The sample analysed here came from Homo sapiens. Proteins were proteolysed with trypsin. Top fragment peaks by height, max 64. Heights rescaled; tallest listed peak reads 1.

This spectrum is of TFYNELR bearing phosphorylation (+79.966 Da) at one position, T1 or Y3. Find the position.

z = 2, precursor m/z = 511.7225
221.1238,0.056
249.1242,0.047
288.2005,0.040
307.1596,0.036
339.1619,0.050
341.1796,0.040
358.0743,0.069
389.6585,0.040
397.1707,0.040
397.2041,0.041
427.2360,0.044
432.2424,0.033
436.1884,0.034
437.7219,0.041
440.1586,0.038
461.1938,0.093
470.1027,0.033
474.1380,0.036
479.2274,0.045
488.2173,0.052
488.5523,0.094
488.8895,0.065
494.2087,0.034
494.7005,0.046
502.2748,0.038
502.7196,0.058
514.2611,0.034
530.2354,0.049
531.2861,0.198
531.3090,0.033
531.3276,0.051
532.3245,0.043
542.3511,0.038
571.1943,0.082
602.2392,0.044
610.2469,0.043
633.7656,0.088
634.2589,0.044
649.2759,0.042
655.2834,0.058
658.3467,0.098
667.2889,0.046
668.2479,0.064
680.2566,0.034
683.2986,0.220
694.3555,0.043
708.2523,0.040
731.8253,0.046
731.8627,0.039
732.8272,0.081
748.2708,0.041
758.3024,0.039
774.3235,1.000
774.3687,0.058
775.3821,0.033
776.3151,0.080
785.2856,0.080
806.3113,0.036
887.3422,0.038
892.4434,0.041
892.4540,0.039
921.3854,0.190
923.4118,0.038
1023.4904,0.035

When tested against y6++ at 461.1938, y5 at 774.3235 and y6 at 921.3854, the placement at Y3 holds and the placement at T1 does not. The location is Y3: TFY[Phospho]NELR.

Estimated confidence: highly likely
Fragment ions:
- 288.2005: y2
- 531.2861: y4
- 774.3235: y5
- 921.3854: y6
- 461.1938: y6++
- 249.1242: b2
- 514.2611: y4-NH3
- 474.1380: b3-H2O
- 502.7196: precursor-H2O++